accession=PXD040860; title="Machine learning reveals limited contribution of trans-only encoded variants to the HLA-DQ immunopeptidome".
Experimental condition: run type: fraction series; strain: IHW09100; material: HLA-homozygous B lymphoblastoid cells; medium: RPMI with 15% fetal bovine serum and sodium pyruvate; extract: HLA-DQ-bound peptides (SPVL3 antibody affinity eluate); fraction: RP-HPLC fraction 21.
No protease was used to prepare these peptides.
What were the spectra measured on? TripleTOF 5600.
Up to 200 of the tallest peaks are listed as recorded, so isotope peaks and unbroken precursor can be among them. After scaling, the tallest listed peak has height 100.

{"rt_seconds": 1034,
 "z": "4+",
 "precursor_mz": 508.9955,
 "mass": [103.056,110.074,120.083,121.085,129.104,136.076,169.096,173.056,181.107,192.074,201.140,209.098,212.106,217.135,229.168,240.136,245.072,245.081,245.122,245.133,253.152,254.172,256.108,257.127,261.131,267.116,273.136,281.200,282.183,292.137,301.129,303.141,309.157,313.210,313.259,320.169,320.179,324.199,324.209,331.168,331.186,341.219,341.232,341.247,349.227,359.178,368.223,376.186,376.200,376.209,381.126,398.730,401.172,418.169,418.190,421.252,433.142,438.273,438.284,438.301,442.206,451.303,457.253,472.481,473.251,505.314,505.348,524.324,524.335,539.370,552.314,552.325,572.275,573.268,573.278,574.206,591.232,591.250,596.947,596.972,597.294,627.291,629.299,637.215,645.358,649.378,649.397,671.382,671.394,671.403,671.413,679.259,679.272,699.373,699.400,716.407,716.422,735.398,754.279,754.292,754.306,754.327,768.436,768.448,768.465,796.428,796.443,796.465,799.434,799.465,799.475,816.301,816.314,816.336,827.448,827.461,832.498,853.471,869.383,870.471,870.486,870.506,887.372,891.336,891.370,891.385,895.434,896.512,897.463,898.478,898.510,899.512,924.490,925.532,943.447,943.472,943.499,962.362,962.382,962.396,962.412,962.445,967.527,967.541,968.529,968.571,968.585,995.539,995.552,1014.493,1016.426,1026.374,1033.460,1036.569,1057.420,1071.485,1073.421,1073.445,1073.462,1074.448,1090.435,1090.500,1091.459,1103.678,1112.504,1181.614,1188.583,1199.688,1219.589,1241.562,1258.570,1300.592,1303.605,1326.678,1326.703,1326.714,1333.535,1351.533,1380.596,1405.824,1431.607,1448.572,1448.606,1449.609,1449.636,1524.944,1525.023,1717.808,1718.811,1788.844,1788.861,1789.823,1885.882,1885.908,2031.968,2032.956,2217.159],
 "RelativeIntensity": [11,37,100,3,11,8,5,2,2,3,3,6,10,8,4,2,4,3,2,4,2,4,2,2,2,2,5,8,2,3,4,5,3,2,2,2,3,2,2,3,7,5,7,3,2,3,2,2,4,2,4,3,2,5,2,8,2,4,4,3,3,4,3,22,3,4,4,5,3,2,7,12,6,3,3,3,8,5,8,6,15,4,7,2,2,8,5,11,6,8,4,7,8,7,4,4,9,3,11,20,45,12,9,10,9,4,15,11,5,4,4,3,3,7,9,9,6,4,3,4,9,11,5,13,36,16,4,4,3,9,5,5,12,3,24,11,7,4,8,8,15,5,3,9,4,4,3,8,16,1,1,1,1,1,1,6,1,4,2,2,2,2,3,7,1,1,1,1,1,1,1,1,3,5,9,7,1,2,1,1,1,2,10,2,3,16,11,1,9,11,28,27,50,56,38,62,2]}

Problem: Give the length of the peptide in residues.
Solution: A total of 18 residues.

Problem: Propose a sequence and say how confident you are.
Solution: FPALRPGGFQAHYRDEDG
Confidence in the match: 99%
Competing matches: nothing close

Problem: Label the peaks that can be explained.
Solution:
imm(H)	110.074
imm(F)	120.083
imm(F) iso1	121.085
imm(Y)	136.076
y2-H2O	173.056
internal PGG	212.106
a2	217.135
b2	245.122
internal PAL	282.183
internal ALR	341.232
b8^2	398.730
internal RDE	401.172
internal PALR	438.284
y15^3	573.268
y5-NH3	574.206
y5	591.232
y16^3	596.947
y17^3	629.299
y6	754.306
a8	768.448
b8	796.443
y7	891.370
y17^2	943.447
b9	943.499
y8	962.396
y9-NH3	1073.445
y9-NH3 iso1	1074.448
y9	1090.435
y12-H2O	1333.535
y12	1351.533
y13-NH3	1431.607
y13	1448.606
y13 iso1	1449.609
y15	1717.808
y16	1788.844
y17	1885.882
p	2032.956

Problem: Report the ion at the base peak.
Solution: The signal at m/z 120.083 is annotated imm(F): the immonium ion of phenylalanine.

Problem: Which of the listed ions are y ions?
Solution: y5, y6, y7, y8, y9, y12, y13, y15, y16 and y17.

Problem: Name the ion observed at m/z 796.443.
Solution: What appears at m/z 796.443 is b8, namely the first 8 residues (FPALRPGG), charge 1+.